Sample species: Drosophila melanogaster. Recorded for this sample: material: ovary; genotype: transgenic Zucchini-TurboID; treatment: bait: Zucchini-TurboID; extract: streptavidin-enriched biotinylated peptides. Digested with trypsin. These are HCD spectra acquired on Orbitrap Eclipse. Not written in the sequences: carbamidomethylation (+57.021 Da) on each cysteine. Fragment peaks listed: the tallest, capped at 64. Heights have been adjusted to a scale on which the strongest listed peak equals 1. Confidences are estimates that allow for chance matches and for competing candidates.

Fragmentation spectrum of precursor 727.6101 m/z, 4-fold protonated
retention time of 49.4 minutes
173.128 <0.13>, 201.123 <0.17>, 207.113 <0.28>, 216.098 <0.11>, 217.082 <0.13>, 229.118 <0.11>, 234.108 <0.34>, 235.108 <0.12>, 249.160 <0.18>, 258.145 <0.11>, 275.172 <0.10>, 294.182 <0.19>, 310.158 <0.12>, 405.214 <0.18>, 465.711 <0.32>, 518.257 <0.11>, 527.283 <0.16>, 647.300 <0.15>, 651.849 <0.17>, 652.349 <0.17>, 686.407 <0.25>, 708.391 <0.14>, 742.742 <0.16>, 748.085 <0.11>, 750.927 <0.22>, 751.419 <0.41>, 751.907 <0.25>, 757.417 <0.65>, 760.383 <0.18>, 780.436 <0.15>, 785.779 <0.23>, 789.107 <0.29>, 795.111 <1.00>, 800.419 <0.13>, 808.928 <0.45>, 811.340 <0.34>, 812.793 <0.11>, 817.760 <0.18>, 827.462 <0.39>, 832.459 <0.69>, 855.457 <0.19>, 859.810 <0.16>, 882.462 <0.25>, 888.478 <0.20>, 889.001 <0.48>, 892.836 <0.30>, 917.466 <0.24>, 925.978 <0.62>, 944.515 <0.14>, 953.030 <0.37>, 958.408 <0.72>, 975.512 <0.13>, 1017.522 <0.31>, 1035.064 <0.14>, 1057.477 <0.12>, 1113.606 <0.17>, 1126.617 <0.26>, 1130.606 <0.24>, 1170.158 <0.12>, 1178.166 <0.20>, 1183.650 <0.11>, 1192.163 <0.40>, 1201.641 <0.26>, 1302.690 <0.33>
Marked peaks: y2 = 275.172; y4 = 518.257; y5 = 647.300; y6 = 760.383; y7 = 888.478; y8 = 1017.522; y9 = 1130.606; y10 = 1201.641; y11 = 1302.690; y11 2+ = 651.849; y12 2+ = 708.391; y13 2+ = 751.907; y14 2+ = 808.928; y15 2+ = 882.462; y16 2+ = 925.978; y17 2+ = 975.512; b8 = 811.340; b9 = 958.408; b10 = 1057.477; y2-NH3 = 258.145; y14-NH3 2+ = 800.419; y16-NH3 2+ = 917.466; y11 2+ 13C = 652.349
Candidate sequences:
  TGCSKGYGFVSFNSLTALEKIENEQK 0.99
Mods: only the fixed ones
Chemical formula: C127H199N33O43S
Calculated mass: 2906.4120 Da
Mass error: -0.3 ppm
Explained intensity: 35%
Cleavages seen: 16 of 25
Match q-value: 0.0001
Neutral mass: 2906.411 Da
Residues the ladder does not order: T1-G8, N23-E24, Q25-K26